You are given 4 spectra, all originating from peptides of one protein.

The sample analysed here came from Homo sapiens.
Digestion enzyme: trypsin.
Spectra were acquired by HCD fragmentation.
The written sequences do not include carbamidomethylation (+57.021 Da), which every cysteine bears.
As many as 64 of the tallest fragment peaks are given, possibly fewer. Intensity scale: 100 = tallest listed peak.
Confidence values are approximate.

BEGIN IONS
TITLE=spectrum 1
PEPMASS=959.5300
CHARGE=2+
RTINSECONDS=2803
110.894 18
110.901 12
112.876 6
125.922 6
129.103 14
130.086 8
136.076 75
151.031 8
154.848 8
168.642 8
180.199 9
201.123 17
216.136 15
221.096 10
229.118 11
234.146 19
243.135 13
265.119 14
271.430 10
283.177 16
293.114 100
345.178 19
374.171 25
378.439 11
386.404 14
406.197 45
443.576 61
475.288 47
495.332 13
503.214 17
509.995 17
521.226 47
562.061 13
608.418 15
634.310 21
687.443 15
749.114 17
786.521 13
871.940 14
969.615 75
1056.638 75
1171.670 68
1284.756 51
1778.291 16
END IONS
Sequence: EVYELLDSPGKVLLQSK
Certainty: very high, 99%
Fragment ions:
ion	m/z
y1-18	129.103
y1-17	130.086
imm. Y	136.076
a2	201.123
y2-18	216.136
b2	229.118
y2	234.146
int(EL)	243.135
int(YE-28)	265.119
int(PGK)	283.177
int(YE)	293.114
y3-17	345.178
b3-18	374.171
int(YEL)	406.197
y4	475.288
int(PGKVL)	495.332
b4-18	503.214
b4	521.226
int(PGKVLL)	608.418
b5	634.310
y6	687.443
y9	969.615
y10	1056.638
y11	1171.670
y12	1284.756

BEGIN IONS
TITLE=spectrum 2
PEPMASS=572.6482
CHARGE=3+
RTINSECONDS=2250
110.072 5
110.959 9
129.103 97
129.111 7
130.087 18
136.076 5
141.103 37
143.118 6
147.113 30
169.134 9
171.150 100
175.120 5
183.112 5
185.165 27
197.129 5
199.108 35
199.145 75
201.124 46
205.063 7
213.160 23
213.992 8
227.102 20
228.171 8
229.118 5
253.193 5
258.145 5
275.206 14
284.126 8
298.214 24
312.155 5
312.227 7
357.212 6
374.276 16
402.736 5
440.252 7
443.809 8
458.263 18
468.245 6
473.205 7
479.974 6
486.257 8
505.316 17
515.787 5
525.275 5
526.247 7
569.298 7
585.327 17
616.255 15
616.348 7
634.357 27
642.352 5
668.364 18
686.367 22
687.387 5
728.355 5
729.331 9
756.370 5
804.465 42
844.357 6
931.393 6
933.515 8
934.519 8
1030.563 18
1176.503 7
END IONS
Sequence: DLKEVTPEGLQ[+0.9840]MVKK
Certainty: very high, 99%
Fragment ions:
ion	m/z
y1-18	129.103
y1-17	130.087
y1	147.113
a2	201.124
b2	229.118
y2	275.206
int(PEG)	284.126
b3	357.212
y3	374.276
y7^2	402.736
a4	458.263
b4-18	468.245
b4	486.257
y4	505.316
y9^2	515.787
int(PEGLQ[+0.9840])	526.247
b5	585.327
y5	634.357
b6-18	668.364
b6	686.367
y7	804.465
y8	933.515
y8 M+1	934.519
y9	1030.563

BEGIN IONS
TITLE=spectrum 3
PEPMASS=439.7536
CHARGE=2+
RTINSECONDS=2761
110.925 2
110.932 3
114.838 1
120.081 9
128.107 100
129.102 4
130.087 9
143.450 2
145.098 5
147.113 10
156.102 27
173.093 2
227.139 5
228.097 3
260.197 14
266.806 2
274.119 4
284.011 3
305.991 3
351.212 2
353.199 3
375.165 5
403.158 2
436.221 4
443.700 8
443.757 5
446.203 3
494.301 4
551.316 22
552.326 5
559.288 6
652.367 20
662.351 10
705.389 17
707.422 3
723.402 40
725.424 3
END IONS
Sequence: [+42.0106]-IATGSFLK
Certainty: very high, 99%
Fragment ions:
ion	m/z
imm. F	120.081
a1	128.107
y1-18	129.102
y1-17	130.087
int(AT-28)	145.098
y1	147.113
b1	156.102
int(AT)	173.093
b2	227.139
y2	260.197
y7-18^2	353.199
y4	494.301
y5	551.316
y6	652.367
y7-18	705.389
y7	723.402

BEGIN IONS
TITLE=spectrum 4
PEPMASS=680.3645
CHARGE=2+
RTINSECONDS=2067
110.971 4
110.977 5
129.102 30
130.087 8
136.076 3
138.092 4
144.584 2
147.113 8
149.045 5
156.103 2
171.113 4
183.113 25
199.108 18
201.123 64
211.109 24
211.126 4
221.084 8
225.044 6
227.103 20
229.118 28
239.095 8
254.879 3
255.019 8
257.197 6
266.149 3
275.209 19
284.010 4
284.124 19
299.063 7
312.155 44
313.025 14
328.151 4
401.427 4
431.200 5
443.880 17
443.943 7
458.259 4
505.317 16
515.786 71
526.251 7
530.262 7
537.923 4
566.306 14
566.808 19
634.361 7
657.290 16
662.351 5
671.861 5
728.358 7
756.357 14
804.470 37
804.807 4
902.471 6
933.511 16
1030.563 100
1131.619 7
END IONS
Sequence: EVTPEGLQ[+0.9840]MVKK
Certainty: very high, 99%
Fragment ions:
ion	m/z
y1-18	129.102
y1-17	130.087
y1	147.113
int(GL)	171.113
int(TP)	199.108
a2	201.123
b2-18	211.109
int(PE)	227.103
b2	229.118
y2-18	257.197
y2	275.209
int(PEG)	284.124
b3-18	312.155
int(TPE)	328.151
int(GLQ[+0.9840]M)	431.200
y8-18^2	458.259
y4	505.317
y9^2	515.786
int(PEGLQ[+0.9840])	526.251
y10^2	566.306
y10^2 M+1	566.808
y5	634.361
int(PEGLQ[+0.9840]M)	657.290
y7	804.470
y8	933.511
y9	1030.563
y10	1131.619

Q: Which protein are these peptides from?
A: Bifunctional phosphoribosylaminoimidazole carboxylase/phosphoribosylaminoimidazole succinocarboxamide synthetase (PAICS, P22234).

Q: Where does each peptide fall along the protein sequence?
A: EVYELLDSPGKVLLQSK (20-36), IATGSFLK (103-110), DLKEVTPEGLQMVKK (233-247), EVTPEGLQMVKK (236-247).

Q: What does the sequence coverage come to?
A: Together they cover 40 out of 425 residues (9%).